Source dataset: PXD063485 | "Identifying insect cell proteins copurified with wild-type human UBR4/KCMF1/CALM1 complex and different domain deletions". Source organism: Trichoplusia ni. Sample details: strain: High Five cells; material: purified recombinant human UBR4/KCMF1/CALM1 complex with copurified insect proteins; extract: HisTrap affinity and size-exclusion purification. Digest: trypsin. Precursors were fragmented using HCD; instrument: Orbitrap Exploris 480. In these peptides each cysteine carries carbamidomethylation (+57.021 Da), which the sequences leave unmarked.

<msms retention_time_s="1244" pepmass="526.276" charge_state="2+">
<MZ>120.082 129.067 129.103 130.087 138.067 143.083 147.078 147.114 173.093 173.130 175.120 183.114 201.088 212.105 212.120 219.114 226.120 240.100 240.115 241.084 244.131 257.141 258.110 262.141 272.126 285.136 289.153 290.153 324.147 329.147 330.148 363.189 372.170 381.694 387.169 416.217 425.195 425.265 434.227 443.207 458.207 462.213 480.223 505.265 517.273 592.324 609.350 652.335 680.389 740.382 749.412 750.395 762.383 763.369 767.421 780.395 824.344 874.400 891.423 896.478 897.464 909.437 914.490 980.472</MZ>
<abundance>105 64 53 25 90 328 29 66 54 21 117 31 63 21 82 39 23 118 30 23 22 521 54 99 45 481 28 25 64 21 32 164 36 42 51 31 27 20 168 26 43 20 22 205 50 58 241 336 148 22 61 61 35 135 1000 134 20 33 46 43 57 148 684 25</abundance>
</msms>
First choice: HFSAPSHIR
ID confidence: 99%
Mods: none; Formula: C47H70N16O12; Monoisotopic mass: 1050.5359 Da; Explained intensity: 54%; Bond coverage: 6 of 8; From protein: 60S ribosomal protein L26 (LOC113505833, A0A7E5WUF4); Organism: Trichoplusia ni; Order taken from the database: P5-S6, H7-I8
Ion assignments:
175.120,y1
425.265,y3
609.350,y5
680.389,y6
767.421,y7
914.490,y8
285.136,b2
372.170,b3
443.207,b4
592.324,y5-NH3
749.412,y7-H2O
750.395,y7-NH3
896.478,y8-H2O
897.464,y8-NH3
425.195,b4-H2O
257.141,a2
517.273,precursor-H2O++
120.082,immonium F